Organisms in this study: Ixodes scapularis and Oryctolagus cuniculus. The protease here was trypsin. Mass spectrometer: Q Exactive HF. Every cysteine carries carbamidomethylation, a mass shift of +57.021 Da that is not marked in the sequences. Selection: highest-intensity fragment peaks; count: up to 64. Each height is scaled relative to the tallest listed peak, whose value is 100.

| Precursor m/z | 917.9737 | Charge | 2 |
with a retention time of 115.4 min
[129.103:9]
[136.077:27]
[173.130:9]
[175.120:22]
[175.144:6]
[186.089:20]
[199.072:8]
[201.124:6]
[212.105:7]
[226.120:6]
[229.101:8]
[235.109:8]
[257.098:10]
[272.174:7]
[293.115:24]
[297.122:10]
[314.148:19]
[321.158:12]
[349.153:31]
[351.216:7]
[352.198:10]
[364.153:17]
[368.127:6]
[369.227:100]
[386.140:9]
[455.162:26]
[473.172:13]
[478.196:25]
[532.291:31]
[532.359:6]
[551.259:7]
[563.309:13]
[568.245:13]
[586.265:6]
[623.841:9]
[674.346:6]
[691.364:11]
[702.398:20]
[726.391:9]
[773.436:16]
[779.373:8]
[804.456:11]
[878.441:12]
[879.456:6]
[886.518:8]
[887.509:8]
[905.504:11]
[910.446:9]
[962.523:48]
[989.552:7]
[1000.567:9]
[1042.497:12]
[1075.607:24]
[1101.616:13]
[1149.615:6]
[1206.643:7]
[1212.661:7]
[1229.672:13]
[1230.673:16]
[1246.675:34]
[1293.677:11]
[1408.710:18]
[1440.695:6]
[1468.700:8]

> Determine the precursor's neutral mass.
It is 1833.933 Da, since (m/z − 1.00728) × 2 gives that value.

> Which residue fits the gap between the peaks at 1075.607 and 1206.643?
Delta = 131.036; match: methionine (M) (residue mass 131.040).

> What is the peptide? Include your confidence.
ANQLDSMLGTLQSDLTK [99%]

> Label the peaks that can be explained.
563.309 y5
691.364 y6
804.456 y7
905.504 y8
962.523 y9
1075.607 y10
1206.643 y11
1293.677 y12
1408.710 y13
186.089 b2
314.148 b3
129.103 y1-H2O
674.346 y6-NH3
297.122 b3-NH3
Probable second peptide in the scan: CLESIQTNLAGLYPPR (2+), giving y1 175.120, y2 272.174, y3 369.227, y4 532.291, y6 702.398, y7 773.436, y8 886.518, y9 1000.567, y10 1101.616, y11 1229.672